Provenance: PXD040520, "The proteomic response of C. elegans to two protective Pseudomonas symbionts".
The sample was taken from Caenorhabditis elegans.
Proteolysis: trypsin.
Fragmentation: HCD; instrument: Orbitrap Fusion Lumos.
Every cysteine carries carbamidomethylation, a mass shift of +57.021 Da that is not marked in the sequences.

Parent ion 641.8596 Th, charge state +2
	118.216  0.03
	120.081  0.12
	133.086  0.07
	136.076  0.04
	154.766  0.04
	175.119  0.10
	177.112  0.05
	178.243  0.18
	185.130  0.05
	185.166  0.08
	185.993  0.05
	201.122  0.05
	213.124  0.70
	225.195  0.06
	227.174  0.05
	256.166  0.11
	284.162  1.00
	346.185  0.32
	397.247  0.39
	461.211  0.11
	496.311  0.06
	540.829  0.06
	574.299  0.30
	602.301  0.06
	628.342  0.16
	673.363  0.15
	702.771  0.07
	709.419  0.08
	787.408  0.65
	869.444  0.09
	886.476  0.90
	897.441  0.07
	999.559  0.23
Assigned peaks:
y1 175.12
y3 346.19
y4 461.21
y5 574.30
y6 673.36
y7 787.41
y8 886.48
y9 999.56
b2 213.12
b3 284.16
b4 397.25
b5 496.31
b7 709.42
y8-NH3 869.44
a2 185.13
a3 256.17
ID: [Formyl]-LAAIVNVIDGNR
How sure: 90%
Modifications: formylation on the N-terminus | Precursor error: +0.4 ppm | Bond coverage: 9 of 11 | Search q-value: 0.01 | Source protein: Large ribosomal subunit protein eL14 (rpl-14, Q9XVE9) | Position in protein: 24-35 | Observed mass: 1281.705 Da | Order not fixed by the main ion series: L1-A2, G10-N11